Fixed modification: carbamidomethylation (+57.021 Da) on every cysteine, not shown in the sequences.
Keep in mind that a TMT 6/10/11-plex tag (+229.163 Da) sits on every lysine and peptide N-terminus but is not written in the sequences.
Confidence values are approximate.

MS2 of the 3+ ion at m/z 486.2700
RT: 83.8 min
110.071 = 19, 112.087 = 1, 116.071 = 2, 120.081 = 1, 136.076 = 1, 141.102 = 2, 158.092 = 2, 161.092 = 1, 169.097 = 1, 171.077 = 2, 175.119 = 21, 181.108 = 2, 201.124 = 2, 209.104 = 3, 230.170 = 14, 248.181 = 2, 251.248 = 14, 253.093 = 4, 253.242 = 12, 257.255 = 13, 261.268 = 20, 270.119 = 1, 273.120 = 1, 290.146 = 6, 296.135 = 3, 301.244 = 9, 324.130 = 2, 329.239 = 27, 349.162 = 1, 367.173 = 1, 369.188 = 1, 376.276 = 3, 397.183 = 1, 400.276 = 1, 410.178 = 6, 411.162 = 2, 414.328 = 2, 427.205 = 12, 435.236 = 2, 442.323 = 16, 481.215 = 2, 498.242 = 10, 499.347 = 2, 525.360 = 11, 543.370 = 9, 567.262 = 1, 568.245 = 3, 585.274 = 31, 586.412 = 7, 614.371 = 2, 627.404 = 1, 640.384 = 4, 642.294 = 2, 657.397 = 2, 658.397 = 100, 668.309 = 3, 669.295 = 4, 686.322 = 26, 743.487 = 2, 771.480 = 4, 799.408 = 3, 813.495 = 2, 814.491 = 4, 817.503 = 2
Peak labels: y1+ +R at 175.119, y2+ +D at 290.146, y3+ +H at 427.205, y4+ +A at 498.242, y5+ +S at 585.274, y6+ +T at 686.322, y7+ +I at 799.408, b1+ +V at 329.239, b2+ +I at 442.323, b3+ +T at 543.370, b4+ +D at 658.397, b5+ +I at 771.480, y1-NH3+ at 158.092, y2-NH3+ at 273.120, y3-NH3+ at 410.178, y4-NH3+ at 481.215, y5-H2O+ at 567.262, y5-NH3+ at 568.245, y6-H2O+ at 668.309, y6-NH3+ at 669.295, b3-H2O+ at 525.360, b4-H2O+ at 640.384, a1+ at 301.244, a2+ at 414.328, a5+ at 743.487, internal AH-CO at 181.108, internal AH at 209.104, internal HD at 253.093, internal SAH at 296.135, internal AHD at 324.130, internal TSAH at 397.183, internal SAHD at 411.162, H immonium at 110.071, R-NH3 immonium at 112.087, intact tag at 230.170
Sequences that fit:
1) VITDITSAHDR 99%
Modifications: only the fixed ones
Chemical formula: C59[13C]4H106N17[15N]O21
Error: -0.2 ppm
Explained intensity: 77%
Protein: Ras GTPase-activating-like protein IQGAP1 (MGAL_10B071058, A0A8B6EJ05)
Taxon: Mytilus galloprovincialis
Precursor neutral mass: 1455.788 Da

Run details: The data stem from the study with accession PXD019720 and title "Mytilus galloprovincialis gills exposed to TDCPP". The specimen is from Mytilus galloprovincialis. Sample conditions: run type: fraction series; material: gills; mixed conditions: control, solvent control (acetone) and TDCPP 10 µg/L at 7 and 28 days; extract: high pH reversed-phase peptide fraction; fraction: fraction 6. Proteolytic enzyme: trypsin. For these measurements the instrument was LTQ Orbitrap Elite.